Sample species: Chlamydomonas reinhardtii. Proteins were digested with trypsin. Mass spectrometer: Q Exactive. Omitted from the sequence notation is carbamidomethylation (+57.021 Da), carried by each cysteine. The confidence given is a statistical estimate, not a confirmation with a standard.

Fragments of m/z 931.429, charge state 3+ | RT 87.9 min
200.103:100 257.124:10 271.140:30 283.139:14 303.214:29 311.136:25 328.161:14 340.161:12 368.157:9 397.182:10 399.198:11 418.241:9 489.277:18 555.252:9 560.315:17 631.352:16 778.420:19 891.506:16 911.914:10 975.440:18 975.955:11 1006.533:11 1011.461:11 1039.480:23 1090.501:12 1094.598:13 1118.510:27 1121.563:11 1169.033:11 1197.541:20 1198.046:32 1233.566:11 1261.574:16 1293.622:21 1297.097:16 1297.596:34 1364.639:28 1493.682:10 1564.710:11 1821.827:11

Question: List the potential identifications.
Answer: AQAGAGTGTGAGAGAEAEAGDDDIFAAADRK, probability 99%

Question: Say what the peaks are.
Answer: b2 (200.103) | internal-QAG (257.124) | b3 (271.140) | y2 (303.214) | b4-NH3 (311.136) | b4 (328.161) | b5 (399.198) | y3 (418.241) | y4 (489.277) | y5 (560.315) | y6 (631.352) | y7 (778.420) | y8 (891.506) | y20++ (975.440) | y9 (1006.533) | y22++ (1039.480) | y24++ (1118.510) | y10 (1121.563) | y25++ (1169.033) | y26++ (1197.541) | y26++ iso1 (1198.046) | y28++ (1261.574) | y29++ (1297.097) | y29++ iso1 (1297.596) | y13 (1364.639) | y14 (1493.682) | y15 (1564.710) | y18 (1821.827)

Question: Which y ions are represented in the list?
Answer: y2, y3, y4, y5, y6, y7, y8, y9, y10, y13, y14, y15, y18, y20, y22, y24, y25, y26, y28 and y29.

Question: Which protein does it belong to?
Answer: Uncharacterized protein (CHLRE_16g650700v5, A0A2K3CST5), residues 237 to 267.

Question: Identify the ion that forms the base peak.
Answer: Peak at m/z 200.103, assigned b2: the first 2 residues (AQ), charge 1+.